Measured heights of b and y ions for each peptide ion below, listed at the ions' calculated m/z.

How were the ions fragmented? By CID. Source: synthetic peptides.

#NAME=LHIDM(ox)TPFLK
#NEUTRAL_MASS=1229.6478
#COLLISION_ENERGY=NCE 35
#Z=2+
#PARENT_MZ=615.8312
      m/z    Height     label
-----------------------------
   251.15       493        b2
   260.20        11        y2
   303.19         1     y5 2+
   364.18       214     b6 2+
   364.23       214        b3
   407.27         5        y3
   479.26        78        b4
   486.24        24     b8 2+
   490.76         6     y8 2+
   504.32        98        y4
   542.78         7     b9 2+
   559.29       323     y9 2+
   605.37        30        y5
   626.30        10        b5
   727.34        61        b6
   752.40        96        y6
   824.40         4        b7
   867.43       343        y7
   971.47        59        b8
   980.51       999        y8
  1084.55       121        b9
  1117.57         6        y9
END

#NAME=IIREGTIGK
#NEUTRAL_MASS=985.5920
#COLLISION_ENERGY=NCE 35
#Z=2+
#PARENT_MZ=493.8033
      m/z    Height     label
-----------------------------
   147.11        82        y1
   204.13       546        y2
   227.18        52        b2
   238.15         3     y5 2+
   285.17         7     b5 2+
   317.22       163        y3
   335.70        42     b6 2+
   380.72        72     y7 2+
   383.28       169        b3
   392.24         8     b7 2+
   418.27        35        y4
   420.75        17     b8 2+
   437.26       228     y8 2+
   475.29       267        y5
   512.32       134        b4
   569.34        69        b5
   604.33       152        y6
   670.39       388        b6
   760.43       302        y7
   783.47       999        b7
   840.49       690        b8
   873.52        58        y8
END

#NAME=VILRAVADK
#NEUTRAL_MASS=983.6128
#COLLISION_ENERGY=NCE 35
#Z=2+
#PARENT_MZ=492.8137
      m/z    Height     label
-----------------------------
   147.11       113        y1
   213.16        83        b2
   216.63         1     y4 2+
   252.14         1     y5 2+
   262.14       172        y2
   277.19         1     b5 2+
   326.24         8        b3
   326.73         8     b6 2+
   330.20         2     y6 2+
   333.18       210        y3
   362.25         2     b7 2+
   386.74       128     y7 2+
   432.25        34        y4
   443.28       188     y8 2+
   482.34        69        b4
   503.28        51        y5
   553.38        62        b5
   652.45       383        b6
   659.38        73        y6
   723.49       465        b7
   772.47       417        y7
   838.51       999        b8
   885.55        35        y8
END

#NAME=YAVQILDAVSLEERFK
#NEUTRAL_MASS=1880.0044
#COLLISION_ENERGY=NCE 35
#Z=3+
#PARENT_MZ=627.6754
      m/z    Height     label
-----------------------------
   235.11        99        b2
   290.17         5     y4 2+
   294.18         2        y2
   334.18        30        b3
   411.23         2     y6 2+
   450.28         4        y3
   454.75         6     y7 2+
   462.23        22        b4
   504.28         9     y8 2+
   539.80        13     y9 2+
   575.32        35        b5
   579.32         7        y4
   597.31        50    y10 2+
   653.85       231    y11 2+
   688.40         7        b6
   708.37         5        y5
   710.40       371    y12 2+
   774.43       614    y13 2+
   794.42         3    b14 2+
   803.43         9        b7
   823.96       999    y14 2+
   859.48       172    y15 2+
   867.96         3    b15 2+
   874.47         4        b8
   908.48         3        y7
   973.54         2        b9
  1007.55         1        y8
  1060.57         1       b10
  1078.59         3        y9
  1193.62         1       y10
  1302.69         1       b12
  1431.74         1       b13
END

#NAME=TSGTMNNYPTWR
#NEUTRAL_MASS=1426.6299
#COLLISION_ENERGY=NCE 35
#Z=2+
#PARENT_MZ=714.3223
      m/z    Height     label
-----------------------------
   246.11         5        b3
   347.16        26        b4
   361.20        40        y2
   462.25        47        y3
   478.20        27        b5
   541.25        38     y8 2+
   559.30       999        y4
   591.77        22     y9 2+
   592.24        37        b6
   620.28       117    y10 2+
   663.80        38    y11 2+
   706.28        58        b7
   722.36       225        y5
   836.40       163        y6
   869.35       195        b8
   950.45       258        y7
   966.40        17        b9
  1067.45        19       b10
  1081.49       149        y8
  1182.54        24        y9
  1239.56        44       y10
  1253.53        31       b11
  1326.59         1       y11
END

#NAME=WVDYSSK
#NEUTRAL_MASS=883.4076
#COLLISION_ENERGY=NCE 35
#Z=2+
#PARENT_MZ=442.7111
      m/z    Height     label
-----------------------------
   147.11         9        y1
   234.14        16        y2
   286.15       326        b2
   321.18        18        y3
   401.18        29        b3
   484.24        72        y4
   564.25         3        b4
   599.27       999        y5
   651.28         4        b5
   698.34       155        y6
   738.31        23        b6
END

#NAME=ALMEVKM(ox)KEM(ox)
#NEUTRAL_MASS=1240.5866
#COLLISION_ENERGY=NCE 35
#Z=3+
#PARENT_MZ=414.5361
      m/z    Height     label
-----------------------------
   166.05         4        y1
   185.13        96        b2
   212.10         1     y3 2+
   285.62         1     y4 2+
   295.10         1        y2
   316.17         5        b3
   349.66         6     y5 2+
   399.20        52     y6 2+
   423.19         2        y3
   445.21         5        b4
   463.72        67     y7 2+
   474.26         3     b8 2+
   529.24       999     y8 2+
   538.78         9     b9 2+
   544.28         2        b5
   570.23         7        y4
   585.78        52     y9 2+
   672.37         1        b6
   698.32         1        y5
   926.43         1        y7
END

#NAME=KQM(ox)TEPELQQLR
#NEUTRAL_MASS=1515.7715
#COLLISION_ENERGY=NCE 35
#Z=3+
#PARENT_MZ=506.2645
      m/z    Height     label
-----------------------------
   175.12        48        y1
   202.60         1     b3 2+
   208.63         3     y3 2+
   253.13         1     b4 2+
   257.16         9        b2
   272.66        47     y4 2+
   288.20       135        y2
   317.65        59     b5 2+
   329.21       213     y5 2+
   366.17        42     b6 2+
   393.73         8     y6 2+
   404.20        35        b3
   416.26       288        y3
   430.69       150     b7 2+
   442.25       999     y7 2+
   487.24       539     b8 2+
   544.32       503        y4
   551.27       201     b9 2+
   557.30        12     y9 2+
   615.30       161    b10 2+
   630.82        13    y10 2+
   634.29       634        b5
   657.40       193        y5
   671.84       150    b11 2+
   694.85        19    y11 2+
   731.34        10        b6
   786.45        21        y6
   860.38       165        b7
   883.50       120        y7
   973.47        50        b8
  1101.52         4        b9
END

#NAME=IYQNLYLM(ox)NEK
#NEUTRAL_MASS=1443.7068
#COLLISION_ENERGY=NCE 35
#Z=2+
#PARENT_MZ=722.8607
      m/z    Height     label
-----------------------------
   276.16        11        y2
   277.15        57        b2
   390.20       154        y3
   405.21        85        b3
   407.19         8     y6 2+
   519.26       117        b4
   537.23       304        y4
   584.79       409     y9 2+
   632.34       360        b5
   650.32       494        y5
   666.32       168    y10 2+
   795.40       180        b6
   813.38       999        y6
   908.49       102        b7
   926.47       191        y7
  1040.51       444        y8
  1055.52       116        b8
  1168.57       193        y9
  1169.57        75        b9
  1298.61        69       b10
  1331.63         6       y10
END

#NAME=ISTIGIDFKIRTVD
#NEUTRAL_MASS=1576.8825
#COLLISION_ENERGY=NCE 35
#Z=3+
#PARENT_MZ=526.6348
      m/z    Height     label
-----------------------------
   201.12        60        b2
   233.11         1        y2
   302.17         6        b3
   302.18         6     y5 2+
   334.16         1        y3
   366.22         3     y6 2+
   415.26        12        b4
   439.76       172     y7 2+
   472.28         6        b5
   488.28         5     b9 2+
   490.26         9        y4
   497.27        16     y8 2+
   544.82         3    b10 2+
   553.81        25     y9 2+
   582.32       212    y10 2+
   585.36         3        b6
   603.35         7        y5
   622.87        13    b11 2+
   638.87       126    y11 2+
   673.40         4    b12 2+
   689.39       999    y12 2+
   700.39        18        b7
   722.93        18    b13 2+
   731.44         1        y6
   732.91       360    y13 2+
   847.46         1        b8
   878.51         4        y7
   975.55         1        b9
   993.54         1        y8
  1088.64         1       b10
  1163.64         1       y10
END

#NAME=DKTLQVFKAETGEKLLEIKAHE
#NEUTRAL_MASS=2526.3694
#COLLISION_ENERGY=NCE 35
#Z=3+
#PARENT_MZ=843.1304
      m/z    Height     label
-----------------------------
   244.13        47        b2
   285.12       219        y2
   299.17        14     y5 2+
   343.20        47     b6 2+
   345.18        44        b3
   356.16       186        y3
   420.23        14     y7 2+
   458.26        91        b4
   484.25       309        y4
   516.30        38     b9 2+
   540.82       133     y9 2+
   586.32        83        b5
   597.34       483        y5
   605.35        47    y10 2+
   631.34        55    b11 2+
   633.86        77    y11 2+
   684.38       409    y12 2+
   685.39       317        b6
   724.38       153    b13 2+
   726.38       488        y6
   748.90       110    y13 2+
   784.42       621    y14 2+
   788.42       817    b14 2+
   832.46       216        b7
   839.46         8        y7
   844.96        44    b15 2+
   848.47        78    y15 2+
   901.51       434    b16 2+
   922.00       731    y16 2+
   952.55       435        y8
   960.55       457        b8
   966.03       371    b17 2+
   971.54       564    y17 2+
  1022.57       529    b18 2+
  1031.59       112        b9
  1035.57       595    y18 2+
  1080.64       119        y9
  1086.62       429    b19 2+
  1092.11       730    y19 2+
  1122.14       484    b20 2+
  1142.63       999    y20 2+
  1160.63       248       b10
  1190.67       181    b21 2+
  1206.68        17    y21 2+
  1209.68        35       y10
  1261.68        26       b11
  1266.71        95       y11
  1318.70        21       b12
  1367.75        63       y12
  1447.74        78       b13
  1496.80        19       y13
  1567.83         7       y14
  1575.84        12       b14
  1695.93         6       y15
  1802.01        21       b16
  1931.05        10       b17
END

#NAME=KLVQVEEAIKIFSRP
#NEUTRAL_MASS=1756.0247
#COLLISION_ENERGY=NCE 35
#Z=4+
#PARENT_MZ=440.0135
      m/z    Height     label
-----------------------------
   171.13         9     b3 2+
   180.11         2     y3 2+
   235.16        36     b4 2+
   242.19        28        b2
   249.82         2     y6 3+
   253.64        17     y4 2+
   272.17         6        y2
   284.69        57     b5 2+
   287.52        21     y7 3+
   310.18        21     y5 2+
   311.20        42     y8 3+
   341.25        99        b3
   349.22       259     b6 2+
   354.21        38     y9 3+
   359.20        51        y3
   374.23        64     y6 2+
   380.23        28    b10 3+
   397.22       123    y10 3+
   413.74        69     b7 2+
   430.77       322     y7 2+
   449.26        18     b8 2+
   466.29       324     y8 2+
   469.31       233        b4
   472.93        53    y12 3+
   495.96         3    b13 3+
   505.96        62    y13 3+
   506.27        62        y4
   530.81       999     y9 2+
   543.65        16    y14 3+
   568.38       187        b5
   595.33       400    y10 2+
   619.36        15        y5
   626.39        38    b11 2+
   644.87        39    y11 2+
   697.42        38        b6
   743.44         1    b13 2+
   747.45        19        y6
   758.43         1    y13 2+
   821.49         1    b14 2+
   826.47         4        b7
   897.50         1        b8
  1010.59         3        b9
END

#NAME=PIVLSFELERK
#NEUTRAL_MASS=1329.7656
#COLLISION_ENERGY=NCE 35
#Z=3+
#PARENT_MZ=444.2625
      m/z    Height     label
-----------------------------
   147.11         6        y1
   152.11        22     y2 2+
   211.14       114        b2
   216.63         3     y3 2+
   273.17        87     y4 2+
   303.21        67        y2
   310.21        37        b3
   337.70        22     y5 2+
   411.23        34     y6 2+
   423.30        19        b4
   432.26        69        y3
   454.75        80     y7 2+
   510.33        35        b5
   511.29       144     y8 2+
   545.34       121        y4
   560.82       999     y9 2+
   592.84        26    b10 2+
   617.36       440    y10 2+
   657.40        27        b6
   674.38        43        y5
   786.44        34        b7
   821.45        12        y6
   899.52         3        b8
   908.48        25        y7
  1021.57         4        y8
  1028.57        10        b9
END